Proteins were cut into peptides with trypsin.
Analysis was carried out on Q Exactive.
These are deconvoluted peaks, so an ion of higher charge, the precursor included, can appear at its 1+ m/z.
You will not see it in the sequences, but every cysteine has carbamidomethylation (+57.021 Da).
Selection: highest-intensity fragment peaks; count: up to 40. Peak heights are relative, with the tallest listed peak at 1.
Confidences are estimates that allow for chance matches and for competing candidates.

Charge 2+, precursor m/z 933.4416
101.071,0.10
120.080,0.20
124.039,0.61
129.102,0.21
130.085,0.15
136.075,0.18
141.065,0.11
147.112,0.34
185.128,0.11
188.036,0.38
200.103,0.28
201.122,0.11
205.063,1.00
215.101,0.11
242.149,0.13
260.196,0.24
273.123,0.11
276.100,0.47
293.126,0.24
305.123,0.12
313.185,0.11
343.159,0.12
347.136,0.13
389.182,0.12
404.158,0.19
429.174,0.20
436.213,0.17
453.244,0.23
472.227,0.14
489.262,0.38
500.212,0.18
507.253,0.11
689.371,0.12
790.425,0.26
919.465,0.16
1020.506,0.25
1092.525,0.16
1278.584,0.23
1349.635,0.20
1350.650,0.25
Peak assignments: y1 +K at 147.11; y2 +I at 260.20; y4 +ND at 489.26; y6 +TV at 689.37; y7 +T at 790.43; y8 +E at 919.47; y9 +T at 1020.51; y11 +EE at 1278.58; y12 +A at 1349.64; b2 +GM(+15.99) at 205.06; b3 +A at 276.10; b4 +Q at 404.16; y1-H2O at 129.10; y1-NH3 at 130.09; b2-CH4SO at 141.07; b5-CH4SO at 453.24; b5-NH3 at 500.21; internal-LA at 185.13; internal-AQ at 200.10; internal-TV at 201.12; internal-QL at 242.15; internal-AQL at 313.19; internal-NDI at 343.16; internal-M(+15.99)AQ at 347.14; imm(Q) at 101.07; y12 iso1 at 1350.65
Rank 1: GM(+15.99)AQLAEETETTVNDIK
Certainty: 99%
Mods: oxidation on M2
Molecular formula: C76H128N20O32S
Calculated mass: 1864.8724 Da
Precursor error: -2.0 ppm
Matched intensity: 68%
Bond coverage: 12 of 16
Observed mass: 1864.869 Da
Stretches of unproven order: G1-M2, T12-V13, N14-D15